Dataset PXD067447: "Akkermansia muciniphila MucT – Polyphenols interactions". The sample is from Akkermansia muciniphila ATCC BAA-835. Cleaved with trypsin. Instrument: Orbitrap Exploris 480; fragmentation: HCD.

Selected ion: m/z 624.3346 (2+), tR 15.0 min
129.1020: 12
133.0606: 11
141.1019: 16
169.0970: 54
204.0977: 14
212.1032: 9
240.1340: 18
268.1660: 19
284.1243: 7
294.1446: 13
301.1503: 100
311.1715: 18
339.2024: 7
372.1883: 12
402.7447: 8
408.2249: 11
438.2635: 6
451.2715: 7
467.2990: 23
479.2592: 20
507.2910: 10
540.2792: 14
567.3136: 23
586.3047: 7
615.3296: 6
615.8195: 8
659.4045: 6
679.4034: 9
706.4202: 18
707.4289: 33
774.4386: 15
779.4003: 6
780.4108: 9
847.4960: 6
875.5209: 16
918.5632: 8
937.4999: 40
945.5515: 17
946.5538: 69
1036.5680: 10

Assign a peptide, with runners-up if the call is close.
1. NPVYDEAALKK [confident]

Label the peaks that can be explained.
129.1020 is y1-H2O; 212.1032 is b2; 294.1446 is b3-NH3; 311.1715 is b3; 567.3136 is y10++; 615.3296 is precursor-H2O++; 615.8195 is precursor-NH3++; 659.4045 is y6; 774.4386 is y7; 937.4999 is y8; 1036.5680 is y9
Apparently also in the isolation window: KAPAVPAAPAAPAN, 2+, precursor 623.35. Ions: 133.0606 is y1; 204.0977 is y2; 301.1503 is y3; 372.1883 is y4; 467.2990 is b5; 540.2792 is y6; 706.4202 is b8; 779.4003 is y9; 945.5515 is b11